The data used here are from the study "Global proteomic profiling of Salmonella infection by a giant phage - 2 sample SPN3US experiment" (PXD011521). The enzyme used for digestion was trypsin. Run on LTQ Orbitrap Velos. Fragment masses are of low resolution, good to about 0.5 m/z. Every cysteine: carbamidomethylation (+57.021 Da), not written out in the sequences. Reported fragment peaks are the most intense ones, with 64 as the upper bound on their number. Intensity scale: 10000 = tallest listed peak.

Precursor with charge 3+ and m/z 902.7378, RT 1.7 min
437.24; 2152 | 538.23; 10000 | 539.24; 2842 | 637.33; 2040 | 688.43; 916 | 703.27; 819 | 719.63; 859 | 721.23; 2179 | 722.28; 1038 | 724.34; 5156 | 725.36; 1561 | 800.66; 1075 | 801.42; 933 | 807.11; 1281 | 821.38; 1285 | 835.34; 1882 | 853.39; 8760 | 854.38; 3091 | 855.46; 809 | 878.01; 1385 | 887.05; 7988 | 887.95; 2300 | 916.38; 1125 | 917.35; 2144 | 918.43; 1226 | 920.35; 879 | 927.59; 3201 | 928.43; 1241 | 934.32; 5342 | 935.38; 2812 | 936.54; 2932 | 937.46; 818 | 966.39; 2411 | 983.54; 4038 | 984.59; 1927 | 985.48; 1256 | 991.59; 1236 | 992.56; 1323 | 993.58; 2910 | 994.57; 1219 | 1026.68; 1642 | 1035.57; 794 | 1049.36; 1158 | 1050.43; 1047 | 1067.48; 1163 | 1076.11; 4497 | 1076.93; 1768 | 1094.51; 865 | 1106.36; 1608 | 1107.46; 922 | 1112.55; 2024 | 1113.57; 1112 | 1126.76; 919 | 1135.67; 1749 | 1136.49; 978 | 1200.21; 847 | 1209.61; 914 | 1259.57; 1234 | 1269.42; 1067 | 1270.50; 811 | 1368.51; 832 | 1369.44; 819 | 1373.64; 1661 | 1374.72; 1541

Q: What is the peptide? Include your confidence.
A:
#1 FEDESLNVGDYVEDQIESVTFDR (99%)

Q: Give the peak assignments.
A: y3 = 437.24; y4 = 538.23; y4 isotope = 539.24; y5 = 637.33; b6-H2O = 703.27; y12++ = 719.63; b6 = 721.23; b6 isotope = 722.28; y6 = 724.34; y6 isotope = 725.36; b14++ = 807.11; b7 = 835.34; y7 = 853.39; y7 isotope = 854.38; y15++ = 887.05; b8-H2O = 916.38; b8-NH3 = 917.35; b8-NH3 isotope = 918.43; b16++ = 927.59; b8 = 934.32; b8 isotope = 935.38; y16++ = 936.54; y8 = 966.39; y17++ = 993.58; b18++ = 1035.57; b19-H2O++ = 1076.11; y9 = 1094.51; b10 = 1106.36; b10 isotope = 1107.46; b20++ = 1135.67; b21-H2O++ = 1200.21; y10 = 1209.61; b11 = 1269.42; b11 isotope = 1270.50; b12 = 1368.51; b12 isotope = 1369.44

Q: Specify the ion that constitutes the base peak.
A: mz=538.23; ion=y4; description=the last 4 residues (TFDR), charge 1+

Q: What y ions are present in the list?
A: y3, y4, y5, y6, y7, y8, y9, y10, y12, y15, y16 and y17.